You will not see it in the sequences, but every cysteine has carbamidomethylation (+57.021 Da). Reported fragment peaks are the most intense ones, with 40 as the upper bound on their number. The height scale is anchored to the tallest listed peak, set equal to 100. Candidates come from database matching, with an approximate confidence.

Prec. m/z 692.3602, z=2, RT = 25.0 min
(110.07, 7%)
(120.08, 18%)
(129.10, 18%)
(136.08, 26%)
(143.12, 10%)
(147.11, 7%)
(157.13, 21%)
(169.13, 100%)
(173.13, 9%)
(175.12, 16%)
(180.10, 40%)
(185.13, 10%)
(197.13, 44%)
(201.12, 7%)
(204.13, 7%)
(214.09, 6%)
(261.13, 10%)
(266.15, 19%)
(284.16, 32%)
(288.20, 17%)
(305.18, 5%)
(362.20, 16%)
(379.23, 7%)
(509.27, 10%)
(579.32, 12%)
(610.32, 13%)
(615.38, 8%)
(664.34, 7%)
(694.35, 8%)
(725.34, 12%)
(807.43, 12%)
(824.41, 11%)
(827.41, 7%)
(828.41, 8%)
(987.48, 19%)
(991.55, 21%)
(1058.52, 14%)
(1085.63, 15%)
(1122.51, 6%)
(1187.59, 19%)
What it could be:
#1 PVSIYVDTFGTGK 99%
Modified residues: none
Molecular formula: C64H98N14O20
Monoisotopic mass: 1382.7082 Da
Error: -1.7 ppm
Backbone bonds with an ion: 11 of 12
Measured neutral mass: 1382.706 Da
Marked peaks: 120.08 [imm(F)]; 129.10 [y1-18]; 136.08 [imm(Y)]; 147.11 [y1]; 169.13 [a2]; 173.13 [internal SI-28]; 197.13 [b2]; 201.12 [internal SI]; 204.13 [y2]; 266.15 [b3-18]; 284.16 [b3]; 305.18 [y3]; 362.20 [y4]; 379.23 [b4-18]; 509.27 [y5]; 610.32 [y6]; 725.34 [y7]; 824.41 [y8]; 987.48 [y9]; 1187.59 [y11]

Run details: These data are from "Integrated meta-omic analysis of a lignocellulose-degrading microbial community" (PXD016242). The sample: organism: SEM1b microbial consortium (Ruminiclostridium thermocellum, Coprothermobacter proteolyticus, Methanothermobacter thermautotrophicus and others); material: cells from culture; medium: spruce cellulose medium; time: 18 h. Digestion: trypsin. Fragmentation: HCD; instrument: Q Exactive.